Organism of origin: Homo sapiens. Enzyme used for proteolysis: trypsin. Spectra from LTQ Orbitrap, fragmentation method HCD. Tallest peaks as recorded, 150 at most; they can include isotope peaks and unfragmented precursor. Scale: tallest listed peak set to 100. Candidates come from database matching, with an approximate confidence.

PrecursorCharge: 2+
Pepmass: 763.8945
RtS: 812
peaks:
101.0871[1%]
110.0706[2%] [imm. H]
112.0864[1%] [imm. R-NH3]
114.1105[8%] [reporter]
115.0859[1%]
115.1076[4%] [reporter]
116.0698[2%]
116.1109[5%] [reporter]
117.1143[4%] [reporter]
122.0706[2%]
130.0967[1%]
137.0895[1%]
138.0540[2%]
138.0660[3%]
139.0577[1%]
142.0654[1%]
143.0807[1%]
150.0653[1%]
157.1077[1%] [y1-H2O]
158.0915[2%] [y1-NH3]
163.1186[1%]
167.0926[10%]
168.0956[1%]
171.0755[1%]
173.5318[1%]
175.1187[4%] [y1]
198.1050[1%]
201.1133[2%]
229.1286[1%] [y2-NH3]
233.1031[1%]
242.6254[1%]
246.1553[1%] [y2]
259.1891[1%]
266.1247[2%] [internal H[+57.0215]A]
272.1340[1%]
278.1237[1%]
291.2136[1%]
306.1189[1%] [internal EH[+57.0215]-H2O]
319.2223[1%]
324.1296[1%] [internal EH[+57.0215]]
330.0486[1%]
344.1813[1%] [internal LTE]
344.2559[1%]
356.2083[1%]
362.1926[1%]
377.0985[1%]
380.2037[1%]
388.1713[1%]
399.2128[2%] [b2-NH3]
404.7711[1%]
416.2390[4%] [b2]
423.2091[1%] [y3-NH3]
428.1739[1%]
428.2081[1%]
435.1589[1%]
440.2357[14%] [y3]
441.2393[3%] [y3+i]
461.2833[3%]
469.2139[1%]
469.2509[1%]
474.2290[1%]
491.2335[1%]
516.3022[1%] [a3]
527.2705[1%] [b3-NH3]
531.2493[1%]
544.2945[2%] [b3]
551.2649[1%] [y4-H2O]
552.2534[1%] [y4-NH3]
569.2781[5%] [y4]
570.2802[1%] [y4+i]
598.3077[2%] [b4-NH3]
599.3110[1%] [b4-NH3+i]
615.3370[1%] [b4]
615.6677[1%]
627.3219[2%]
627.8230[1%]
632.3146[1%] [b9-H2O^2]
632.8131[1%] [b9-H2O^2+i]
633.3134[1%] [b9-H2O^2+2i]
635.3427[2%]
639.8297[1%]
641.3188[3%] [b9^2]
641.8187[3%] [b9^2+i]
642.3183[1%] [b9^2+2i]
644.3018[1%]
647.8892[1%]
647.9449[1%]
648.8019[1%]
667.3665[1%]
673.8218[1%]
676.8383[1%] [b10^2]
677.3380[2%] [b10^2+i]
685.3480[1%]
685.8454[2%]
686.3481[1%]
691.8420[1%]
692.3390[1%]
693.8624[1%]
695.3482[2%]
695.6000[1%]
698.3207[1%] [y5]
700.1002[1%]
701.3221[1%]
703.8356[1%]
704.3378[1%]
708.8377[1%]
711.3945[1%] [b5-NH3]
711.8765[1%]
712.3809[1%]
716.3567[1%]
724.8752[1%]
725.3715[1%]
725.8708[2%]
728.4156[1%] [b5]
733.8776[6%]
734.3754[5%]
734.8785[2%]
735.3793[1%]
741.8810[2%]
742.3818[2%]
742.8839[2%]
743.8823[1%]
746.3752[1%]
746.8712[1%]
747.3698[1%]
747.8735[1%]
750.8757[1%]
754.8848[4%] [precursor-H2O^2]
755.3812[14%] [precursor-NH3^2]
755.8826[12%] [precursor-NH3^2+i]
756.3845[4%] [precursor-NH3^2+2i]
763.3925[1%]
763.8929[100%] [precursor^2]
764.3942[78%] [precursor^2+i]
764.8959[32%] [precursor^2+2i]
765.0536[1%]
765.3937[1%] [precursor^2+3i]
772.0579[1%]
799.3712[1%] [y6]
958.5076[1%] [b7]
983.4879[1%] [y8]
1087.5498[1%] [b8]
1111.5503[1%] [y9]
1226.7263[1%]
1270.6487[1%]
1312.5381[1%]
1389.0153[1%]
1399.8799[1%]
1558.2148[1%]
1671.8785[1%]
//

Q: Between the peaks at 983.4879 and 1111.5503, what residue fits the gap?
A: For a gap of 128.0624, the match is glutamine (Q), with residue mass 128.0586.

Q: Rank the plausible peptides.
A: [+144.1021]-RDQALTEEH[+57.0215]AR
Probability correct: 90%

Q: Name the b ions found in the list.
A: b2, b3, b4, b5, b7, b8, b9 and b10.

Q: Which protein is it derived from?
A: Alpha-actinin-1 (ACTN1, P12814), residues 614 to 624.

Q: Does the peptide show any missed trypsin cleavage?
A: Cleavage did not occur after R1; the total is 1.